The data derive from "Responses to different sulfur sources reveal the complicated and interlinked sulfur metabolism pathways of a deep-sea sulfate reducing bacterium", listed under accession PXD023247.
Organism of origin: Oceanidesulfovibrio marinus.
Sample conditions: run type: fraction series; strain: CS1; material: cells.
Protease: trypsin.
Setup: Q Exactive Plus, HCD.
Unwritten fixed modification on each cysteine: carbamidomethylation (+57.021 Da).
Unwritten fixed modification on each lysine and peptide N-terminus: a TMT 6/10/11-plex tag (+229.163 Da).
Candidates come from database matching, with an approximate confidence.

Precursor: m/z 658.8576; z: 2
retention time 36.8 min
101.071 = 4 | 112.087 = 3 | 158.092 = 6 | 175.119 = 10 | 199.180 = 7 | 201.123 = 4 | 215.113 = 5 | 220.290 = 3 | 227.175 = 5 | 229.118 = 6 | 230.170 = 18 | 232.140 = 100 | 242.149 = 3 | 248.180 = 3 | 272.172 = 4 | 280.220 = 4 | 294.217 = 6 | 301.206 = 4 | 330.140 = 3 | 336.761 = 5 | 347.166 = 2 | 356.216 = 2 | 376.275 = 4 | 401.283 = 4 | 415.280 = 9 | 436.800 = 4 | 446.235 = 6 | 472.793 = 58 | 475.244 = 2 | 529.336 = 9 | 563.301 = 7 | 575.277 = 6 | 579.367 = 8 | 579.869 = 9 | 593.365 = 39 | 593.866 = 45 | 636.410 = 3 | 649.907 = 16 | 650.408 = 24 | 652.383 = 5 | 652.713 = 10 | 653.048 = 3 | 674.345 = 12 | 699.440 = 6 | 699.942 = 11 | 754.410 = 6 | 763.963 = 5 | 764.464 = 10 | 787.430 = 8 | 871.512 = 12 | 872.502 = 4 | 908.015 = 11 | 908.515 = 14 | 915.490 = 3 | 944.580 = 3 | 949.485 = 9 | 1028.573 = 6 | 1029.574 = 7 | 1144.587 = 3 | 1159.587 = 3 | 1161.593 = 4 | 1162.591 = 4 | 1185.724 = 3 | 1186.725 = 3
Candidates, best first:
* AFDAFCK 90%
Modifications: only the fixed ones
Formula: C55[13C]8H95N11[15N]2O15S
Error: +0.5 ppm
Bonds covered: 3 of 6
Protein match: HU family DNA-binding protein (DQK91_13840, A0A6P1ZEN4)
Residues: 28-34
Organism: Oceanidesulfovibrio marinus
Order not fixed by the main ion series: F2-D3, A4-C6
What each peak is:
ion	m/z
whole tag	230.170
b3	563.301
y4	754.410
b1	301.206
y1	376.275
Another precursor seems to contribute: KIEDIQIVEVDGR/3 at m/z 658.06, with y1 175.119, y2 232.140, y3 347.166, y4 446.235, y5 575.277, y6 674.345, y7 787.430, y8 915.490, b4 944.580, y9 1028.573, b6 1185.724